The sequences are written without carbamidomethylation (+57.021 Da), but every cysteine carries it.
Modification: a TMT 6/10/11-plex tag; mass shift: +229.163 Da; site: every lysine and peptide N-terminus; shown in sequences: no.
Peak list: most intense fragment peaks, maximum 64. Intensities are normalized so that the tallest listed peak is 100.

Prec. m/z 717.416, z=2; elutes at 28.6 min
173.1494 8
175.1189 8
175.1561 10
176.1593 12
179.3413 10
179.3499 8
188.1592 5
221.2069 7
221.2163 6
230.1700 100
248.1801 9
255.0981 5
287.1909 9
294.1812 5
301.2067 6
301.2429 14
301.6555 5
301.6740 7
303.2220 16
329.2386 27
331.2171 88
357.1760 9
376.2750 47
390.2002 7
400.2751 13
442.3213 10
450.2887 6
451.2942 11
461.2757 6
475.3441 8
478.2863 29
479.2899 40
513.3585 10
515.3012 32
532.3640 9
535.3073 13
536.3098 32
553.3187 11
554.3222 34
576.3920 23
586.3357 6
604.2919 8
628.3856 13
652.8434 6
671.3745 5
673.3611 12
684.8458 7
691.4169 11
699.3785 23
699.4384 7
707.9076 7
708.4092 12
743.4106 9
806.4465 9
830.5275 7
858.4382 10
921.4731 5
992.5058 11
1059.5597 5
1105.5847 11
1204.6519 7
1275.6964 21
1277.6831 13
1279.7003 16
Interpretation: VLADDDTVK, probability 0.99
Modified residues: only the fixed ones | Formula: C57[13C]8H110N12[15N]2O21 | Theoretical neutral mass: 1432.8179 Da | Explained intensity: 35% | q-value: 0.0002 | Stretches of unproven order: none
Fragment assignments: 230.17 cleaved tag; 301.24 a1; 329.24 b1; 376.28 y1; 442.32 b2; 475.34 y2; 513.36 b3; 576.39 y3; 628.39 b4; 691.42 y4; 708.41 precursor-H2O^2+; 743.41 b5; 806.45 y5; 858.44 b6; 921.47 y6; 992.51 y7; 1105.58 y8

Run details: In terms of species, the sample is from Oceanidesulfovibrio marinus. Experimental condition: run type: fraction series; strain: CS1; material: cells. The protease here was trypsin. These are HCD spectra acquired on Q Exactive Plus.